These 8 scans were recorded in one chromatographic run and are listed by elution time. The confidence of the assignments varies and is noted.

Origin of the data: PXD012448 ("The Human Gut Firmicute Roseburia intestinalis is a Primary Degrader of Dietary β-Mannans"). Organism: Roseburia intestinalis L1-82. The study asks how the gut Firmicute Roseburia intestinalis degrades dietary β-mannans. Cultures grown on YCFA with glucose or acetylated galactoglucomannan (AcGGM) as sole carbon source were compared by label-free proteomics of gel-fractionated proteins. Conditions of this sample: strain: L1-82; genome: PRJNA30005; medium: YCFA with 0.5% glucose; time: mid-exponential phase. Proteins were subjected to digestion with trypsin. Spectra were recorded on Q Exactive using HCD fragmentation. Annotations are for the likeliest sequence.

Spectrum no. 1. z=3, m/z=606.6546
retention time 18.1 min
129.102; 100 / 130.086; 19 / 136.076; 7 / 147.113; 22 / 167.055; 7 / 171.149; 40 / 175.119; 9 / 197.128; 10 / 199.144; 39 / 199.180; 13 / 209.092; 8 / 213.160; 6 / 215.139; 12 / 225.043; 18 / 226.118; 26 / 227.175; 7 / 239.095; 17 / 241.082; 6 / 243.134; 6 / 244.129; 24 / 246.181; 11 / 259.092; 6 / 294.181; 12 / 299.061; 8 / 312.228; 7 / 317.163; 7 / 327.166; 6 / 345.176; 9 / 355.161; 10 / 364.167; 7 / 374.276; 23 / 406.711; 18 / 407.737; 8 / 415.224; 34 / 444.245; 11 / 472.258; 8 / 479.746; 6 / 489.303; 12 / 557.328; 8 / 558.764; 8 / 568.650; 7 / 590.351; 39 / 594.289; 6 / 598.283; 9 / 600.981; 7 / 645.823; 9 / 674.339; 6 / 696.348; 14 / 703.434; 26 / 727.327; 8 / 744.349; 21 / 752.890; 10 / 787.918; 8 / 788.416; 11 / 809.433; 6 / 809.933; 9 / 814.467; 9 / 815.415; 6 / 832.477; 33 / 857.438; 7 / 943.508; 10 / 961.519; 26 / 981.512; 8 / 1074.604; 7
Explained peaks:
y1	147.113
y7	832.477
y8	961.519
y12²⁺	696.348
y14²⁺	788.416
b2	243.134
b8	857.438
y1-H2O	129.102
y1-NH3	130.086
y8-H2O	943.508
y8-H2O²⁺	472.258
y10-H2O²⁺	594.289
a2	215.139
precursor-NH3³⁺	600.981
Rank 1: LEIAVSDEEMAARK[Carbamidomethyl]AK
Match probability: 0.35

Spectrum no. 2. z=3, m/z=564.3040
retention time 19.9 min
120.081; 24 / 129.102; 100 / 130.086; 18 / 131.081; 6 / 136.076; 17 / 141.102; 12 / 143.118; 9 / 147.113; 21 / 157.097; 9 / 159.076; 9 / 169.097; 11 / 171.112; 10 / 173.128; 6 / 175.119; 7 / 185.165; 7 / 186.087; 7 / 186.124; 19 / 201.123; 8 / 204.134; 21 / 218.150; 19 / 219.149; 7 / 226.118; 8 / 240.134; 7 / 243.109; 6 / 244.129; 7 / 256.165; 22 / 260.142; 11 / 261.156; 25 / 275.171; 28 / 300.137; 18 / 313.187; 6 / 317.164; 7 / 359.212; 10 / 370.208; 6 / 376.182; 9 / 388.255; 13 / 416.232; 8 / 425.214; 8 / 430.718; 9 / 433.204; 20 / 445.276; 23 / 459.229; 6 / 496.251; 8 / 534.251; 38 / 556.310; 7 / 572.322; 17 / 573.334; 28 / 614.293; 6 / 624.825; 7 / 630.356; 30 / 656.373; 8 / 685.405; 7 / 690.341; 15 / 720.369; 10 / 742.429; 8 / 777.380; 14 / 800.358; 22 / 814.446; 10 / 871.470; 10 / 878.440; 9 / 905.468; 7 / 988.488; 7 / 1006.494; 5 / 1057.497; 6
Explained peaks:
y1	147.113
y2	218.150
y4	388.255
y6	573.334
y7	720.369
y9	878.440
y11	1006.494
b2	317.164
b3	416.232
b5	572.322
b6	685.405
b7	742.429
y1-H2O	129.102
y1-NH3	130.086
y2-NH3	201.123
y6-NH3	556.310
y7-CH4SO	656.373
y9-CH4SO	814.446
y9-H2O²⁺	430.718
y11-H2O	988.488
b2-NH3	300.137
GAG internal	186.087
GQG internal	243.109
VGV internal	256.165
QGIA internal	370.208
Rank 1: [Carbamidomethyl]-MKVGVIGAGTM[Oxidation]GQGIAK
Match probability: 0.50
Not ruled out: MK[Carbamidomethyl]VGVIGAGTM[Oxidation]GQGIAK (prob. 0.20)

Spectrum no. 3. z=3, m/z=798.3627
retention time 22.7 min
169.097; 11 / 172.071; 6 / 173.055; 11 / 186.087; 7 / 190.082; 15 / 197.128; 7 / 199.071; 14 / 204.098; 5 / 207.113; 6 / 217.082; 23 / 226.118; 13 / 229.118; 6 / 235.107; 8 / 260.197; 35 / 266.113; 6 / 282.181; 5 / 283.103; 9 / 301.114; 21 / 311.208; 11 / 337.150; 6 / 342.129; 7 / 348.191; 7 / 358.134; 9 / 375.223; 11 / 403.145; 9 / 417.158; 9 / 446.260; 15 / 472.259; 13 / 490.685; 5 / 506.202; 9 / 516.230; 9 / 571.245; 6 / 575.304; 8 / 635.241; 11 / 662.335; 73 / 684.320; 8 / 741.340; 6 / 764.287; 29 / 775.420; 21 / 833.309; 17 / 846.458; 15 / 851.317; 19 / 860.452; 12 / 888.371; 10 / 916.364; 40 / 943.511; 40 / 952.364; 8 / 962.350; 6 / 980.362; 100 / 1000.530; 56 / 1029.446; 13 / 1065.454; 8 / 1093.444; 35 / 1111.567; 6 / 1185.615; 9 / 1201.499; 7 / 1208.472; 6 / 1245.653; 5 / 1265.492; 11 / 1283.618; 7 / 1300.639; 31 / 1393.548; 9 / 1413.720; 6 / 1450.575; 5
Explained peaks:
y2	260.197
y3	375.223
y4	446.260
y5	575.304
y6	662.335
y7	775.420
y8	846.458
y9	943.511
y9²⁺	472.259
y10	1000.530
y12	1185.615
y13	1300.639
y14	1413.720
b4	506.202
b5	635.241
b6	764.287
b7	851.317
b8	980.362
b8²⁺	490.685
b9	1093.444
b10	1208.472
b11	1265.492
b12	1393.548
b13	1450.575
y11-NH3	1111.567
y13-NH3	1283.618
b5-CH4SO	571.245
b7-H2O	833.309
b7-H2O²⁺	417.158
b8-CH4SO	916.364
b8-H2O	962.350
b9-CH4SO	1029.446
b11-CH4SO	1201.499
a8	952.364
a9	1065.454
PA internal	169.097
N[Deamidated]G internal	173.055
GQ internal	186.087
ES-H2O internal	199.071
ES internal	217.082
GPA internal	226.118
IN[Deamidated] internal	229.118
PAI internal	282.181
N[Deamidated]GQ internal	301.114
N[Deamidated]GQG internal	358.134
SEAD internal	403.145
Rank 1: M[Oxidation]RSDEESEIN[Deamidated]GQGPAISEADIK
Match probability: 0.99
Precursor mass error: -1.6 ppm
Backbone bonds with an ion: 17 of 21

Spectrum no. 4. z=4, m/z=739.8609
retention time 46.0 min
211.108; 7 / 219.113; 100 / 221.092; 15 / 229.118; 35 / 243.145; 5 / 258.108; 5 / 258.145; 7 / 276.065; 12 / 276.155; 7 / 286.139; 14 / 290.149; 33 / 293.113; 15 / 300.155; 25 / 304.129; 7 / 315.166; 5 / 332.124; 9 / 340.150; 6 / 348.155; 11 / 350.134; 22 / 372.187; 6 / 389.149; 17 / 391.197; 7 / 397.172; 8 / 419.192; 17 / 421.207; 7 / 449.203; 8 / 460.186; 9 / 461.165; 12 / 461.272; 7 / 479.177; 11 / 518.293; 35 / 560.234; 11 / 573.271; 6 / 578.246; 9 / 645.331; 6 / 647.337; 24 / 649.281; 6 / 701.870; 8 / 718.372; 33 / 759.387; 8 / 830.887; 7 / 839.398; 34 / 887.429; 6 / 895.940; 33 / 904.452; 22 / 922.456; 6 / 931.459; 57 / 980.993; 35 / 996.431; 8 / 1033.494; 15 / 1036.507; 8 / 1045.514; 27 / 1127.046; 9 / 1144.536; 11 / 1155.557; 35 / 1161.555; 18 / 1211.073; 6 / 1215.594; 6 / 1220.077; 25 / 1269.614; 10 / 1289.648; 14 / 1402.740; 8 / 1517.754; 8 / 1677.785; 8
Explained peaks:
y2	276.155
y4	461.272
y5	518.293
y6	647.337
y7	718.372
y8	904.452
y9	1033.494
y10	1161.555
y11	1289.648
y11²⁺	645.331
y12	1402.740
y12²⁺	701.870
y13	1517.754
y13²⁺	759.387
y14	1677.785
y14²⁺	839.398
y15²⁺	895.940
y16²⁺	931.459
y17²⁺	980.993
y18²⁺	1045.514
y19²⁺	1127.046
y22²⁺	1269.614
b2	219.113
b3	290.149
b4	419.192
b9	996.431
y2-H2O	258.145
y6-H2O²⁺	315.166
y8-NH3	887.429
y10-NH3	1144.536
y14-NH3²⁺	830.887
y16-H2O²⁺	922.456
y18-H2O²⁺	1036.507
a4	391.197
GY internal	221.092
Q[Deamidated]V internal	229.118
GGK internal	243.145
QE internal	258.108
C[Carbamidomethyl]D internal	276.065
VEG internal	286.139
YE internal	293.113
AQ[Deamidated]V internal	300.155
EGY-H2O internal	332.124
FAQ[Deamidated] internal	348.155
EGY internal	350.134
EGGK internal	372.187
LC[Carbamidomethyl]D internal	389.149
VEGY internal	449.203
ALC[Carbamidomethyl]D internal	460.186
EGYE internal	479.177
Rank 1: AFAQ[Deamidated]VEGYEVALC[Carbamidomethyl]DIKQEWAEGGKEK
Match probability: 0.95
Precursor mass error: +6.2 ppm
Backbone bonds with an ion: 20 of 25

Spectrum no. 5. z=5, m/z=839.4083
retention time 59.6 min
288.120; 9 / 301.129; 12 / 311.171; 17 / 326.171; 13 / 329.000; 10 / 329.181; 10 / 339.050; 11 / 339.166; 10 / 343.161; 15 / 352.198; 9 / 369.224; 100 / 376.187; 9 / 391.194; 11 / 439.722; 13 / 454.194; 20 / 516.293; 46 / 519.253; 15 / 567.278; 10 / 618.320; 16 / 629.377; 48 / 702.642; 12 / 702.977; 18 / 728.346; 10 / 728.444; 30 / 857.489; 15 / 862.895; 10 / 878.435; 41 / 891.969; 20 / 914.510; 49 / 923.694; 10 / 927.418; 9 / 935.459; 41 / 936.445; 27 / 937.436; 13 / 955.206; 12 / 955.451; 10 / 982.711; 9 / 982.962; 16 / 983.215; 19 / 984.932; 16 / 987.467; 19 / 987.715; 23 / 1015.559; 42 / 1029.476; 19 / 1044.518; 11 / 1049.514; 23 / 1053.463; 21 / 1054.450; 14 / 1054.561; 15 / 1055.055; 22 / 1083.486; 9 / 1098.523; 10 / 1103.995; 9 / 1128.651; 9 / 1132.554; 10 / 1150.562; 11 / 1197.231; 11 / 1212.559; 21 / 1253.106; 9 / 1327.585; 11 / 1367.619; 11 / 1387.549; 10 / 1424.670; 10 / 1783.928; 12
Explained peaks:
y3	391.194
y4	519.253
y5	618.320
y7	878.435
y7²⁺	439.722
y8	935.459
y9	1098.523
y11	1212.559
y12	1327.585
y13²⁺	728.346
y16²⁺	862.895
y17²⁺	927.418
y18²⁺	984.932
y19²⁺	1053.463
y19³⁺	702.642
y25²⁺	1367.619
y32³⁺	1197.231
b3	376.187
ETG internal	288.120
GAVD internal	343.161
HTL internal	352.198
y19³⁺ iso1	702.977
Rank 1: FVEGAVDIIYHTLEETGLVHDEGPDKDGGYGPYVQSER with an M+1 precursor
Match probability: 0.90
Backbone bonds with an ion: 16 of 37

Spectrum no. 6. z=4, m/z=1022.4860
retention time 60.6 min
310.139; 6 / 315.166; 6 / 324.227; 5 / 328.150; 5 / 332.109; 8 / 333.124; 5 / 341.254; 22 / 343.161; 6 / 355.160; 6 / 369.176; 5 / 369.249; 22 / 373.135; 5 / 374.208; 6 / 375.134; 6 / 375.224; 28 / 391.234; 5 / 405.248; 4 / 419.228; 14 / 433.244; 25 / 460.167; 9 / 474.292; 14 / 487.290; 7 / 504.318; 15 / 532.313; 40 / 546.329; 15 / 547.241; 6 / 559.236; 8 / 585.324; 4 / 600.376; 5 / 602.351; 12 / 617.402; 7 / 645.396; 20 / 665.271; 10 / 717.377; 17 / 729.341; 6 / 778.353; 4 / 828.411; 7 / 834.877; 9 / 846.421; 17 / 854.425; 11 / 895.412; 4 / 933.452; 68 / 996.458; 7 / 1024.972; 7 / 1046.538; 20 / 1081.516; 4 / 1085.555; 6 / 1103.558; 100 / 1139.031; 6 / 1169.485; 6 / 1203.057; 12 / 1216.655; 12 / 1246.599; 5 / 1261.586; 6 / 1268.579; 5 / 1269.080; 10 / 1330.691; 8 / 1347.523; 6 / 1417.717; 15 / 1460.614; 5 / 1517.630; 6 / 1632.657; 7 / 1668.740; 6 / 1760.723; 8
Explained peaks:
y3	375.224
y4	474.292
y5	602.351
y6	717.377
y7	846.421
y8	933.452
y9	1046.538
y10	1103.558
y12	1330.691
y13	1417.717
b4	369.249
b5	532.313
b6	645.396
b12	1246.599
b19²⁺	996.458
b20²⁺	1024.972
b21²⁺	1081.516
b22²⁺	1139.031
b23²⁺	1203.057
b24²⁺	1268.579
y5-NH3	585.324
y7-H2O	828.411
y10-H2O	1085.555
a4	341.254
a5	504.318
a6	617.402
SNL internal	315.166
SED internal	332.109
MSN internal	333.124
DQV internal	343.161
ENE internal	373.135
DQM internal	375.134
GVIY internal	433.244
SEDQ internal	460.167
b24²⁺ iso1	1269.080
Rank 1: VGVIYIGDENEGYTAAHMAGIDQMMSNLGLSEDQVVEK with an M+3 precursor
Match probability: 0.99
Backbone bonds with an ion: 20 of 37

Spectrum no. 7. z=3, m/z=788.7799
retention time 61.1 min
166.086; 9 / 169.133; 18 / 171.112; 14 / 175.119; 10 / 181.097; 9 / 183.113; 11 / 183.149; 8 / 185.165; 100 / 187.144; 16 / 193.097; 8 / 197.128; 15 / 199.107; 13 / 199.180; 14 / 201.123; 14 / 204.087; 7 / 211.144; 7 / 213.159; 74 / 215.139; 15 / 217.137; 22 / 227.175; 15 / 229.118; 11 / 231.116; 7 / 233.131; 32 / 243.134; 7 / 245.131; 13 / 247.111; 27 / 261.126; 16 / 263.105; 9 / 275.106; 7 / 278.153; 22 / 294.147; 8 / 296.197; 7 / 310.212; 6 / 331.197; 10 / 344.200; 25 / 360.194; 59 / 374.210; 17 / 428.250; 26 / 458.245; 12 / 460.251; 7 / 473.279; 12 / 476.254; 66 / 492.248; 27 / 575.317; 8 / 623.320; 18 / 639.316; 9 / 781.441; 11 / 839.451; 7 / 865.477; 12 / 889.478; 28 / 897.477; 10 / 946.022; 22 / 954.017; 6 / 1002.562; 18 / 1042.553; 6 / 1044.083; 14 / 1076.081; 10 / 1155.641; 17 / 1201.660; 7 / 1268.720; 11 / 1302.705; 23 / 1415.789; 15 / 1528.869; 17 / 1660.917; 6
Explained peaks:
y2	278.153
y4	476.254
y5	623.320
y14²⁺	781.441
y17²⁺	946.022
y18²⁺	1002.562
y19²⁺	1076.081
b2	213.159
b3	360.194
b4	473.279
y2-NH3	261.126
y3-H2O²⁺	181.097
y4-H2O	458.245
y19-CH4SO²⁺	1044.083
b3-CH4SO	296.197
a2	185.165
PT-CO internal	171.112
LT-CO internal	187.144
LT-H2O internal	197.128
PT internal	199.107
LL-CO internal	199.180
LT internal	215.139
LL internal	227.175
VM[Oxidation] internal	247.111
M[Oxidation]LL internal	374.210
Rank 1: LVM[Oxidation]LLTDSAAIRDVLLFPTMK with an M+1 precursor
Match probability: 0.90
Backbone bonds with an ion: 7 of 20

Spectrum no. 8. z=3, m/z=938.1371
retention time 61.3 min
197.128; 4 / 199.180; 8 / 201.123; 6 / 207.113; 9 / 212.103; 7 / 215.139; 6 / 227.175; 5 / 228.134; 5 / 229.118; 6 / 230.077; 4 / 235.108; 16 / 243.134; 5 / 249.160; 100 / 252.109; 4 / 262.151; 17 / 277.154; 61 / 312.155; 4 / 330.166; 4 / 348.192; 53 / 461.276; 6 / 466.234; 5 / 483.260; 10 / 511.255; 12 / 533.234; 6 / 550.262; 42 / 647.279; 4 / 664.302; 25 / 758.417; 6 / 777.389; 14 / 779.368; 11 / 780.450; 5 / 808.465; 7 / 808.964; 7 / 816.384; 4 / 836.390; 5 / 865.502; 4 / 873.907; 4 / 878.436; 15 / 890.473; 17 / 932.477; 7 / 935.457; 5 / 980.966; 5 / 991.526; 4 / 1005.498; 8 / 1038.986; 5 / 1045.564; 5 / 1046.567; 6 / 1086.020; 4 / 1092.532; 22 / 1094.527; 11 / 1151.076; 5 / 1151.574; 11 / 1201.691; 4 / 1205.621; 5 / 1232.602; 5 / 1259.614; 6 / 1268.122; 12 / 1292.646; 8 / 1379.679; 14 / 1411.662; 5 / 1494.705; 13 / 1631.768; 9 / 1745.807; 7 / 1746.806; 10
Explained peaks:
y4	550.262
y5	664.302
y6	777.389
y7	890.473
y8	1005.498
y9	1092.532
y10	1205.621
y11	1292.646
y12	1379.679
y13	1494.705
y14	1631.768
y14²⁺	816.384
y15	1745.807
y19²⁺	1094.527
y20²⁺	1151.076
y21²⁺	1232.602
y22²⁺	1268.122
b2	277.154
b3	348.192
b4	511.255
y4-NH3	533.234
y5-NH3	647.279
y19-NH3²⁺	1086.020
y22-NH3²⁺	1259.614
a2	249.160
a4	483.260
TL-H2O internal	197.128
II-CO internal	199.180
SI internal	201.123
AY-CO internal	207.113
NP internal	212.103
TL internal	215.139
II internal	227.175
LN internal	228.134
ID internal	229.118
AY internal	235.108
NH internal	252.109
IDT-H2O internal	312.155
IDT internal	330.166
IAYI internal	461.276
y20²⁺ iso1	1151.574
y15 iso1	1746.806
Rank 1: YIAYIIDTLNHDSSISDLLNPYDR with an M+1 precursor
Match probability: 0.99
Backbone bonds with an ion: 16 of 23